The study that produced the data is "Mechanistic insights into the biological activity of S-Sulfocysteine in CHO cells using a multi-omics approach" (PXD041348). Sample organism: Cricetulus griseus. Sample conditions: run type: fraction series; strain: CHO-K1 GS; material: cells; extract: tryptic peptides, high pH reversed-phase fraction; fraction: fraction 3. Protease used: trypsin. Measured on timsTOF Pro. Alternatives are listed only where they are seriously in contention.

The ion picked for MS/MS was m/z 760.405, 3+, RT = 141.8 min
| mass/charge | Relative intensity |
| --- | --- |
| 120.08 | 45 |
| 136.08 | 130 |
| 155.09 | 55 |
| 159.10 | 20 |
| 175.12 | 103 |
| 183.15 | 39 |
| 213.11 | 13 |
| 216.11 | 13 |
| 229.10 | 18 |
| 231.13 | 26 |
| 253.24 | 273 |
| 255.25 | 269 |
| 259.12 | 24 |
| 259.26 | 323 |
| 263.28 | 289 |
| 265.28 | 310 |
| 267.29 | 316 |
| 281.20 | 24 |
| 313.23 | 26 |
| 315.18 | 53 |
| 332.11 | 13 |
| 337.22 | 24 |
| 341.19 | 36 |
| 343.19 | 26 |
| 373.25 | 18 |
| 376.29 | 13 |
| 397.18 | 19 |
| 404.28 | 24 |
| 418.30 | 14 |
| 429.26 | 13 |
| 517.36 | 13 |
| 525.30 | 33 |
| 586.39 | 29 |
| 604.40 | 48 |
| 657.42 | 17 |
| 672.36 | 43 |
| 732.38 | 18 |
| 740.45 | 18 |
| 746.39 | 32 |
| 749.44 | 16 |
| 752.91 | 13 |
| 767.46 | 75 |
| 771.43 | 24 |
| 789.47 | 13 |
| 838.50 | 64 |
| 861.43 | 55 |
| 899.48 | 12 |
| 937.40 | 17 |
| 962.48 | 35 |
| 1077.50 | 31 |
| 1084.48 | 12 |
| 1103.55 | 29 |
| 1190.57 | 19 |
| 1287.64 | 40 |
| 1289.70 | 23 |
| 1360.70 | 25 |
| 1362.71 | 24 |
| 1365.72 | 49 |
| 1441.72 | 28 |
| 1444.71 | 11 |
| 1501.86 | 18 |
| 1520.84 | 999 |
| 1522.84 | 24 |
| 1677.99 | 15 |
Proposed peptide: [TMTpro]-VLSYAPGPLDTDMQQLAR
Estimated probability: 0.99
Modified residues: a TMTpro tag on the N-terminus; Chemical formula: C94[13C]7H164N24[15N]2O31S; Monoisotopic mass: 2278.1952 Da; Matched intensity: 17%; Bond coverage: 12 of 17; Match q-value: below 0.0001; Stretches of unproven order: P6-G7, M13-A17
Matched peaks: 175.12 y1+; 746.39 y6+; 861.43 y7+; 962.48 y8+; 1077.50 y9+; 1190.57 y10+; 1287.64 y11+; 1441.72 y13+; 404.28 b1+; 517.36 b2+; 604.40 b3+; 767.46 b4+; 838.50 b5+; 586.39 b3-H2O+; 749.44 b4-H2O+; 376.29 a1+; 136.08 imm. Y